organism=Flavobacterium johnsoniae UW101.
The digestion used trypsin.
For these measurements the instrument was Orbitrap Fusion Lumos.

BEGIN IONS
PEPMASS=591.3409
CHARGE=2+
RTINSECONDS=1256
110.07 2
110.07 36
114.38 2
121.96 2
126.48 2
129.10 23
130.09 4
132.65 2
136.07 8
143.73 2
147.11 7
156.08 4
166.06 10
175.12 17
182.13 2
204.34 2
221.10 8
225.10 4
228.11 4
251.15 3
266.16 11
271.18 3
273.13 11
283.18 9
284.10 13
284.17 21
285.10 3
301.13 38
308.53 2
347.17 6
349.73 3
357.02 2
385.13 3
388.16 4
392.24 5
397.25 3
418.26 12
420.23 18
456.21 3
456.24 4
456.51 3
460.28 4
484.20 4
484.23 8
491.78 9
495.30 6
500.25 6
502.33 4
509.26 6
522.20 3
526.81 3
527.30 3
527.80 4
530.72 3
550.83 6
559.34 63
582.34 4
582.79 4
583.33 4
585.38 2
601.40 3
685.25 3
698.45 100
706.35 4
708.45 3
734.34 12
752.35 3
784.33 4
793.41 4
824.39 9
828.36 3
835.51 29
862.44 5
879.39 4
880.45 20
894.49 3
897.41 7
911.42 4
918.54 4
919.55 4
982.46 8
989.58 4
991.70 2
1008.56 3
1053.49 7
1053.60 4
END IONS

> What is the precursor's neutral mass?
Neutral mass: 1180.667 Da; formula: (m/z − 1.00728) × 2.

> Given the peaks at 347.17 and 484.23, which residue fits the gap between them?
That is a gap of 137.06, so it matches histidine (H) (residue mass 137.06).

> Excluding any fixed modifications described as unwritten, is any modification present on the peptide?
Yes. Reportable: oxidation on M3.

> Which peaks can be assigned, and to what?
110.07 Imm-H
175.12 y1
182.13 b2-18
271.18 y2-17
283.18 b3-64
347.17 b3
349.73 y6(2+)
418.26 y7(2+)
420.23 b4-64
456.24 a4
484.23 b4
491.78 y8(2+)
495.30 y9-64(2+)
502.33 y4
527.30 y9(2+)
527.80 y9(2+) iso1
559.34 p-64(2+)
582.34 p-18(2+)
601.40 y5
698.45 y6
835.51 y7
894.49 b8
918.54 y8-64
919.55 y8-64 iso1
989.58 y9-64

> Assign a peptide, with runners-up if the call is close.
- KAM[+15.9949]HPVTILR [near certain]

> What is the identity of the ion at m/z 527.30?
m/z 527.30 is assigned as y9(2+), that is, the last 9 residues (AMHPVTILR), charge 2+.

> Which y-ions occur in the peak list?
y1, y4, y5, y6, y7, y8 and y9.

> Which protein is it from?
D-lactate dehydrogenase (Cytochrome) (Fjoh_4811, A5FAF2), residues 958 to 967.

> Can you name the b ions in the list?
b3, b4 and b8.